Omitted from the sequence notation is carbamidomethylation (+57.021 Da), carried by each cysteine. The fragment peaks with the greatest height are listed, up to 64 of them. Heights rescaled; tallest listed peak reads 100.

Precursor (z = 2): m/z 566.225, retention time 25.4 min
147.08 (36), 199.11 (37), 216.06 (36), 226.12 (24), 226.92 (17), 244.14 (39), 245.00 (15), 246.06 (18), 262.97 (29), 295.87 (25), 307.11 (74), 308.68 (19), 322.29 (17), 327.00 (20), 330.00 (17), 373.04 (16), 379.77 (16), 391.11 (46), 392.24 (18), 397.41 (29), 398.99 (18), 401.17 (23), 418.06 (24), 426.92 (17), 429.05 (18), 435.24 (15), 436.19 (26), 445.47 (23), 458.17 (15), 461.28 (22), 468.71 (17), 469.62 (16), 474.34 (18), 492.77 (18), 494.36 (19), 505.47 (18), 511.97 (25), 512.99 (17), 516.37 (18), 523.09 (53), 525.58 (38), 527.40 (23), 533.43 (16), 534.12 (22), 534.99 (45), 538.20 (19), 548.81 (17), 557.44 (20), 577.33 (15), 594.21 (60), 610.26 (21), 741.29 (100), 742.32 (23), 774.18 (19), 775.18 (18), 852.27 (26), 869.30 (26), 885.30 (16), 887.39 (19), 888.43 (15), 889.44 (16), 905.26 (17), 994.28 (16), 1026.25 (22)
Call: M[Oxidation]DQFASECK 0.99
Theoretical neutral mass: 1130.4372 Da; Intensity explained: 37%; Species: Filifactor alocis; Stretches of unproven order: none
What each peak is: y(1) (147.08), b(2) (262.97), y(2) (307.11), b(3)-18 (373.04), b(3) (391.11), y(7)^2 (435.24), y(3) (436.19), y(8)^2 (492.77), y(4) (523.09), b(4) (538.20), prec-18^2 (557.44), y(5) (594.21), y(6) (741.29), y(6) 13C (742.32), y(7)-17 (852.27), y(7) (869.30)

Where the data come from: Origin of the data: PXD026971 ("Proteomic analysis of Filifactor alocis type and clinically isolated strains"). The sample was sourced from Filifactor alocis. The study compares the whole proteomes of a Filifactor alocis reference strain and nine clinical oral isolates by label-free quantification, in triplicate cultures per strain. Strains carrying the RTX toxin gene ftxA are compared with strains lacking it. Sample conditions: material: cells; medium: fastidious anaerobe agar; time: 3 days; extract: tryptic digest (PreOmics iST). Proteolysis was carried out with trypsin. Spectra were recorded on Orbitrap Fusion using HCD fragmentation. The fragment scans are low resolution (about ±0.5 m/z).